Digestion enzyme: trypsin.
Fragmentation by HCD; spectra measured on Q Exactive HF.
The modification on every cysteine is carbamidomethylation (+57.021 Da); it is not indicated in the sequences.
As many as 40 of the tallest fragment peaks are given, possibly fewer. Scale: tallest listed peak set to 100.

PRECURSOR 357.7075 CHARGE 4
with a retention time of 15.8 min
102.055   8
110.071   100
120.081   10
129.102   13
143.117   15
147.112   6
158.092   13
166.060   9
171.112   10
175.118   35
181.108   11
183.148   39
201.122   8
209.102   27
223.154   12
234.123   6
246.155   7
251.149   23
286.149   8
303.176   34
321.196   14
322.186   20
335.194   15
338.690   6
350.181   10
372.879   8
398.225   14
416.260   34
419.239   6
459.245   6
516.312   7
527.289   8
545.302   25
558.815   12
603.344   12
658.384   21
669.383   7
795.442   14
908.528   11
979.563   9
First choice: TPLHALHLELGAR - 99%
Mods: none; Bonds covered: 10 of 12; Order taken from the database: T1-L3
Interpreted peaks:
175.12	y1
246.16	y2
303.18	y3
416.26	y4
545.30	y5
658.38	y6
795.44	y7
398.23	y7²⁺
908.53	y8
979.56	y9
558.82	y10²⁺
372.88	y10³⁺
158.09	y1-NH3
286.15	y3-NH3
527.29	y5-H2O
171.11	a2
181.11	int HA-CO
209.10	int HA
223.15	int LH-CO
251.15	int LH
322.19	int LHA
419.24	int PLHA
459.25	int HALH
669.38	int PLHALH
102.06	imm. E
110.07	imm. H